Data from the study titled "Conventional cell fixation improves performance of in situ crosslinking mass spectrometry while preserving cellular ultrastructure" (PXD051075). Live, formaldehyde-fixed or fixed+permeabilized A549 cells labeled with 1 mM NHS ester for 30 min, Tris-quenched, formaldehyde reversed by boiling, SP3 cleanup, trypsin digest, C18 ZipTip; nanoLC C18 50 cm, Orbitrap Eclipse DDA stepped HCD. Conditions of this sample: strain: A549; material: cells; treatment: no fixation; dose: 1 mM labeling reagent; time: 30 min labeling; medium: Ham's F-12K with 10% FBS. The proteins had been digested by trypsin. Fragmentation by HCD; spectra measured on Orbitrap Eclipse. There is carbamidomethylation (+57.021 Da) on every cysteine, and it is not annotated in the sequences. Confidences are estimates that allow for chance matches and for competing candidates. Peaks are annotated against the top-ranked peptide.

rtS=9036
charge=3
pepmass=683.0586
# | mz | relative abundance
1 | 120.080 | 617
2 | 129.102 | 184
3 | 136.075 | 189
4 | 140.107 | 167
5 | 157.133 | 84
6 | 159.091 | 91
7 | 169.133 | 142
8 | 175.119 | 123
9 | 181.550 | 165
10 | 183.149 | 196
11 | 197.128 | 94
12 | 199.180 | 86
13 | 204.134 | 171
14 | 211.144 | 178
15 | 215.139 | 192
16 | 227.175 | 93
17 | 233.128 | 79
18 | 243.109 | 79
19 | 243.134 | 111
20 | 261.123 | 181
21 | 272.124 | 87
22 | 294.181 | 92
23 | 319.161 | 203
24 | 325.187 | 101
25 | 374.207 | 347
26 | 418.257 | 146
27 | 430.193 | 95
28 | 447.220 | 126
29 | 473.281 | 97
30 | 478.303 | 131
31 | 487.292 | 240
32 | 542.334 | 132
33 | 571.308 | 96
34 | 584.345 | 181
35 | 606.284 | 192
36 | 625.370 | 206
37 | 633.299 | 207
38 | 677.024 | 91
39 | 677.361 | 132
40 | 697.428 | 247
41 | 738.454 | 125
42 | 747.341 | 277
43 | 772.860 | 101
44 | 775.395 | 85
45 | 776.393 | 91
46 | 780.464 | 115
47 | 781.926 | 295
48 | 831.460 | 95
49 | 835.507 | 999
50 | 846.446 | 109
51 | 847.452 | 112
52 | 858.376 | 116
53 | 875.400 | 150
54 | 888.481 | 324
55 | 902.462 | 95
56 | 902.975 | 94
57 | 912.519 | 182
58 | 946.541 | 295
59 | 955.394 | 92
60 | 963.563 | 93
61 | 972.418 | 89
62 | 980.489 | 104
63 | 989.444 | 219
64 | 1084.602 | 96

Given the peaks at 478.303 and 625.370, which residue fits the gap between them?
A gap of 147.067 fits phenylalanine (F), residue mass 147.068.

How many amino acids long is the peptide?
17 residues in total.

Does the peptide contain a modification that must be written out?
Yes, it has propionylation on K15.

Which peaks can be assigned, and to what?
y2 +FK at 294.181; y3 +K[Propionyl] at 478.303; y4 +F at 625.370; y5 +L at 738.454; y6 +P at 835.507; y6^2+ at 418.257; y7 +Q at 963.563; b5 at 571.308; b7 +IF at 831.460; b8 +G at 888.481; b10 +PV at 1084.602; y1-H2O at 129.102; y7-NH3 at 946.541; a2 at 157.133; internal PVQ at 325.187; internal PLFK[Propionyl] at 542.334; Imm-F at 120.080

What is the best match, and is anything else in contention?
- IAKEEIFGPVQPLFK[Propionyl]FK	90%

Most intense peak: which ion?
m/z 835.507 is y6: the last 6 residues (PLFKFK), charge 1+.